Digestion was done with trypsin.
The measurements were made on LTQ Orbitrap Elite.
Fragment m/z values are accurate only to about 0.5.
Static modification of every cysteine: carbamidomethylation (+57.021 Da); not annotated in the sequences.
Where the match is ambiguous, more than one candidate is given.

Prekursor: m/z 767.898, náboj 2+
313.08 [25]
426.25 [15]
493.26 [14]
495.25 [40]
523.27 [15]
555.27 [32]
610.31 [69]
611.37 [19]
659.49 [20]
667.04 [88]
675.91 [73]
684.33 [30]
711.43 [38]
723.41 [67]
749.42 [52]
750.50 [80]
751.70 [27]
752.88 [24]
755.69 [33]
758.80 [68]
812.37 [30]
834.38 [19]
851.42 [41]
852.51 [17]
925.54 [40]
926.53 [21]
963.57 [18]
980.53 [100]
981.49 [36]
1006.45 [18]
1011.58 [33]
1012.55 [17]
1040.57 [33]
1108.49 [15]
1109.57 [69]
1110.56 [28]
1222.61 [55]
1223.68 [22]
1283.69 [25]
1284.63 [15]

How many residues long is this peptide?
Residues: 13.

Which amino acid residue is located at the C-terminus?
Lysine, i.e. K.

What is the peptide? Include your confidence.
* IAQLEEQLDNETK[Label:2H(4)], high

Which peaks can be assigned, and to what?
b3 (313.08) | b4 (426.25) | y4 (495.25) | b5 (555.27) | y5 (610.31) | y5 13C (611.37) | y11 2+ (675.91) | b6 (684.33) | y12 2+ (711.43) | y6 (723.41) | precursor-H2O 2+ (758.80) | b7 (812.37) | y7-NH3 (834.38) | y7 (851.42) | y7 13C (852.51) | b8 (925.54) | b8 13C (926.53) | y8 (980.53) | y8 13C (981.49) | b9 (1040.57) | y9 (1109.57) | y9 13C (1110.56) | y10 (1222.61) | y10 13C (1223.68) | b11 (1283.69) | b11 13C (1284.63)

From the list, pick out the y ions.
y4, y5, y6, y7, y8, y9, y10, y11 and y12.

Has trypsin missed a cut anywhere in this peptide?
The peptide contains none.

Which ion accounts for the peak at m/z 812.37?
Peak m/z 812.37 -> b7: the first 7 residues (IAQLEEQ), charge 1+.